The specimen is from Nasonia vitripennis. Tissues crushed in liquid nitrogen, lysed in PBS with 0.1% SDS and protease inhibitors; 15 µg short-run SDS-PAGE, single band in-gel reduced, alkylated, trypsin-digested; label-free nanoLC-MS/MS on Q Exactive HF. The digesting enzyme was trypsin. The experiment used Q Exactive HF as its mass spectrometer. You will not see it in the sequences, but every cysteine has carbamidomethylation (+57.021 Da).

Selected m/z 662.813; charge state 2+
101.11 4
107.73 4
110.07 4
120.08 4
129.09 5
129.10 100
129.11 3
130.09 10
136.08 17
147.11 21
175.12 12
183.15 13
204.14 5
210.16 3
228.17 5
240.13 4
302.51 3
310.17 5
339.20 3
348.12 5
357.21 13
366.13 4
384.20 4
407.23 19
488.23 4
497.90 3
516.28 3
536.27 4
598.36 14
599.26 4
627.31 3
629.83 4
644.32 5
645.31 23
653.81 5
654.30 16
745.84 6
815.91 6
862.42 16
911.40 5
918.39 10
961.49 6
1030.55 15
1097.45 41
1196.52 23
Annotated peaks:
m/z 101.11: a1
m/z 129.10: y1-18
m/z 130.09: y1-17
m/z 136.08: immonium Y
m/z 147.11: y1
m/z 210.16: b2-18
m/z 228.17: b2
m/z 310.17: y2
m/z 407.23: y3
m/z 536.27: y4
m/z 653.81: prec-18^2
m/z 654.30: prec-17^2
m/z 911.40: y7
m/z 918.39: b8
m/z 1097.45: y9
m/z 1196.52: y10
What it could be:
1. KVGETNCEPYK (confidence 99%)
PTMs: only the fixed ones | Formula: C56H89N15O20S | Calculated mass: 1323.6129 Da | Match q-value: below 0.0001 | Neutral mass: 1323.611 Da | Residues the ladder does not order: G3-E4, T5-C7